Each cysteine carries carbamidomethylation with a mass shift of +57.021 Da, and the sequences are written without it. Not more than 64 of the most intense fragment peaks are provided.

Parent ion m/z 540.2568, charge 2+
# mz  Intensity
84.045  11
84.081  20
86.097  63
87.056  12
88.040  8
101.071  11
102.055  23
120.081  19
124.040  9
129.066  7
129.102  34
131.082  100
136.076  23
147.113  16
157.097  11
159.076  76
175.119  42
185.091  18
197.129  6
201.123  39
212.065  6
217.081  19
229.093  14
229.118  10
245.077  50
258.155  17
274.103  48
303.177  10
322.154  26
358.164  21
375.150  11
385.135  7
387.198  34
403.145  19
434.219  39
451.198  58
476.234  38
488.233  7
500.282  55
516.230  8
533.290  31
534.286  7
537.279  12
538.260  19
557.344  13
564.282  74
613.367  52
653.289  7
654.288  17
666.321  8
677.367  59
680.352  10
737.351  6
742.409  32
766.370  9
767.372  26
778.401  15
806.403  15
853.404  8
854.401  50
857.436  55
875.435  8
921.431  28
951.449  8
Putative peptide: SADELIEM(ox)R
Probability: 0.99
Other candidates: none close
Matched intensity: 59% | Protein match: Replication protein A subunit (SMACR_03113, A0A8S9A2D6) | Order not fixed by the main ion series: S1-A2
Assigned peaks:
mz,ion
131.082,a2
159.076,b2
564.282,y4
86.097,Imm-L/I
677.367,y5
451.198,y3
857.436,y7-CH4SO
500.282,y4-CH4SO
613.367,y5-CH4SO
274.103,b3
175.119,y1
387.198,y3-CH4SO
742.409,y6-CH4SO
921.431,y7
322.154,y2
102.055,Imm-E
358.164,int DEL
403.145,b4
258.155,y2-CH4SO
806.403,y6
84.045,Imm-E-H2O
375.150,a4
88.040,Imm-D
516.230,b5
488.233,a5
385.135,b4-H2O

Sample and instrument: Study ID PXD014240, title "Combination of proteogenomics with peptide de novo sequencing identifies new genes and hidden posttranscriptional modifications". In terms of species, the sample is from Sordaria macrospora. Sample details: strain: R19027 (wild type); genotype: wild type; genome: PRJNA391581; material: mycelium; time: 7 days; medium: BMM liquid medium; method: trypsin digestion, pH 8. Digestion enzyme: trypsin.